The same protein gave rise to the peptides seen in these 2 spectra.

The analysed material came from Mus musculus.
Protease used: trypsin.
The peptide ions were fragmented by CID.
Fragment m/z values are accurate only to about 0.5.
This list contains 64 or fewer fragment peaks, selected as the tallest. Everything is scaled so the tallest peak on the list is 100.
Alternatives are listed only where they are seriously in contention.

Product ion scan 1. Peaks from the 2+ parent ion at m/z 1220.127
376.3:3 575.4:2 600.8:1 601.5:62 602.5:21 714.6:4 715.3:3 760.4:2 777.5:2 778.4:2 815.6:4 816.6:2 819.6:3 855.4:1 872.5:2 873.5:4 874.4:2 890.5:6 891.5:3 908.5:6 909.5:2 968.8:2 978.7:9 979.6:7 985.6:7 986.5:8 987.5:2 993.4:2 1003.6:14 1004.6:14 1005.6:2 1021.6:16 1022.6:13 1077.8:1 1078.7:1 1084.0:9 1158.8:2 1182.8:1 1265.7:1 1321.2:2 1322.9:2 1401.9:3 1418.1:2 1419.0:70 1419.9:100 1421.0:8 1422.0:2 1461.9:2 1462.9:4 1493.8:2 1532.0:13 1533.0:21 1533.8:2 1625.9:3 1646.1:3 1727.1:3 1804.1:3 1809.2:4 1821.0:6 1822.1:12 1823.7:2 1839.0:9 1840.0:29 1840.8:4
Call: TTEDGQYIIPDEVYTIPQK[+229.1629], almost certain, 99%
Annotated peaks: y10 1419.0, y3 601.5, y3 13C 602.5, b9 1021.6, b9-H2O 1003.6, b9 13C 1022.6, y11 1532.0, b16-NH3 1822.1, b16 1839.0, y6 978.7, y6 13C 979.6, b16-H2O 1821.0, b8 908.5, b8-H2O 890.5, y5 815.6, y4 714.6, y10-NH3 1401.9, y1 376.3, b7-H2O 777.5, y5 13C 816.6, b8 13C 909.5, y7 1077.8

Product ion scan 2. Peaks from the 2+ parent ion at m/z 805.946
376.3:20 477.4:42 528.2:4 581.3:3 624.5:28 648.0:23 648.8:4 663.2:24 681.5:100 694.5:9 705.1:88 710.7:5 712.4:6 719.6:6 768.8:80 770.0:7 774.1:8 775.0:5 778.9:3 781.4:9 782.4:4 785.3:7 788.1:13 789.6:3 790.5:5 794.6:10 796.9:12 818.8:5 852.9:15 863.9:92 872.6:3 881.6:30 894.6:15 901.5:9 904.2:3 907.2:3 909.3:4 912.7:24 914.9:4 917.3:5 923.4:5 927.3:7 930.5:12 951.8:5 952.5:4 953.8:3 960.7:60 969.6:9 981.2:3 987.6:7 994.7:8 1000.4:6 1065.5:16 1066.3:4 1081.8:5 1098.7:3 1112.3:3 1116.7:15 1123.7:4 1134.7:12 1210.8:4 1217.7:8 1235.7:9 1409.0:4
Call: TTPTSELSLGFTK[+229.1629], almost certain, 99%
Annotated peaks: y4 681.5, y11^2+ 705.1, y2 477.4, y6 881.6, y3 624.5, b9-H2O 912.7, y1 376.3, b11-H2O 1116.7, b9 930.5, precursor-H2O^2+ 796.9, b11 1134.7, y5 794.6, b10-H2O 969.6, b12 1235.7, b12-H2O 1217.7, y7 994.7, b10 987.6, b7-H2O 712.4, y11 1409.0, y9 1210.8, y8 1123.7, a8 789.6

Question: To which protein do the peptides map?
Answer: Macrophage-expressed gene 1 protein (Mpeg1, A1L314).

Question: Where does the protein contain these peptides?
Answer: TTEDGQYIIPDEVYTIPQK (72-90), TTPTSELSLGFTK (161-173).

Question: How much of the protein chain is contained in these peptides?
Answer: 32 of 713 amino acid residues (4%).